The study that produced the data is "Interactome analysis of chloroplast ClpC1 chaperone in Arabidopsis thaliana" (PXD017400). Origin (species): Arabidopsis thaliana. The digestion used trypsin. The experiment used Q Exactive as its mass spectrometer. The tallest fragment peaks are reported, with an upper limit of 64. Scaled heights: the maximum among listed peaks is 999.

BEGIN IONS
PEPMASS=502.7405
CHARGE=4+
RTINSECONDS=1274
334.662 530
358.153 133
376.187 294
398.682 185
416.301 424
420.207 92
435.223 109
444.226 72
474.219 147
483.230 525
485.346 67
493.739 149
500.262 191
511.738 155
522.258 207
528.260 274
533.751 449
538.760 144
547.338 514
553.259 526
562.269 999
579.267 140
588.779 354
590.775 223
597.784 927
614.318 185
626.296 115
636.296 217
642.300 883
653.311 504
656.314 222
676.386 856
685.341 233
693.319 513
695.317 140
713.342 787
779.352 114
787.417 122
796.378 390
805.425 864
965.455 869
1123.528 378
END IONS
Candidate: GH[Carbamidomethyl]YLNATAGTC[Carbamidomethyl]EEMIKR
ID confidence: speculative, 30%
Close rivals: [Carbamidomethyl]-GHYLNATAGTC[Carbamidomethyl]EEMIKR [speculative, 10%]; [Carbamidomethyl]-GHYLNATAGTC[Carbamidomethyl]EEMLKR [speculative, 10%]; something unlisted [tentative, 50%]
Observed mass: 2006.933 Da
Labelled peaks (best match): 358.153: internal-H[Carbamidomethyl]Y; 416.301: y(3); 474.219: y(7)-H2O^2; 483.230: y(7)^2; 500.262: a(4); 522.258: b(10)^2; 528.260: b(4); 533.751: y(8)^2; 547.338: y(4); 553.259: y(9)-H2O^2; 562.269: y(9)^2; 588.779: y(10)-H2O^2; 597.784: y(10)^2; 642.300: b(5); 676.386: y(5); 685.341: a(6); 695.317: b(6)-H2O; 713.342: b(6); 787.417: y(6)-H2O; 796.378: b(7)-H2O; 805.425: y(6); 965.455: y(7); 1123.528: y(9)